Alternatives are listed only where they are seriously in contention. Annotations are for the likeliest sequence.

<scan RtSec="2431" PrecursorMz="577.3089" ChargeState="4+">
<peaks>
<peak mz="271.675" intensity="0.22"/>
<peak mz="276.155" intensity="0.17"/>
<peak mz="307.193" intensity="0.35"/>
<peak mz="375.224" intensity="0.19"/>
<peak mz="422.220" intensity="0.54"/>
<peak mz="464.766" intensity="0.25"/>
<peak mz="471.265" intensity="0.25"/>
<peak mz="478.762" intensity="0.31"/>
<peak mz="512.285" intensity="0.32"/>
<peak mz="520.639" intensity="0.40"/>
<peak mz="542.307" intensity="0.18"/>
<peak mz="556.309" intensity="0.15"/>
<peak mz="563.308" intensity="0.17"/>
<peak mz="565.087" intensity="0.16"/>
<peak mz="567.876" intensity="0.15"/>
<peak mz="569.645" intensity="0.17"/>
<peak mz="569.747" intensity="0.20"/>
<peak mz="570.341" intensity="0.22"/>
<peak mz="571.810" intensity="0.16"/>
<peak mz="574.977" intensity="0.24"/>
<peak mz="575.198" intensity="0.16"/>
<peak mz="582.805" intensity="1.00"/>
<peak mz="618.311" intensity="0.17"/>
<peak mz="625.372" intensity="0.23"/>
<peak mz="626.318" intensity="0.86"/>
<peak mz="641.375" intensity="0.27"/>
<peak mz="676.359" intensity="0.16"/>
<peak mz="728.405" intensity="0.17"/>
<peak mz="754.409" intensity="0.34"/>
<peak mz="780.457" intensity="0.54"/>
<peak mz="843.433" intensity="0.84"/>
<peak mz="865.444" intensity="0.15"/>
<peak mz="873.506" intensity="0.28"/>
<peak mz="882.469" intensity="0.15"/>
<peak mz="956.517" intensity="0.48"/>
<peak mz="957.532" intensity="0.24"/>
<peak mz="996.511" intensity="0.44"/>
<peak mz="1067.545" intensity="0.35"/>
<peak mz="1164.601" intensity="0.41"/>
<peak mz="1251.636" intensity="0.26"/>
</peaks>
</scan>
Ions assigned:
  582.805 y10(2+)
  626.318 y11(2+)
  843.433 b8
  422.220 b8(2+)
  956.517 b9
  996.511 y8
  1164.601 y10
  1067.545 y9
  754.409 y6
  512.285 y4
  478.762 b9(2+)
  641.375 b6
  1251.636 y11
  471.265 b4
  625.372 y5
  570.341 b5
  375.224 y3
  728.405 b7
  276.155 y2
  571.810 b11(2+)
  865.444 y7-NH3
  882.469 y7
Best candidate: RKGEVASDLVSPANQELHVEK
Estimated confidence: very strong
Not ruled out: none
Modifications: none
Monoisotopic mass: 2305.2026 Da
Error: +1.7 ppm
Explained intensity: 66%
Bond coverage: 16 of 20
Taxon: Homo sapiens
Neutral mass: 2305.206 Da
Residues whose order the peaks leave open: R1-E4, E20-K21

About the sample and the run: Sample organism: Homo sapiens. The sample: strain: U2OS; treatment: untreated; time: 0 h; extract: His10-SUMO-2 conjugate purification (denaturing). Proteolysis was carried out with trypsin. Fragmented by HCD.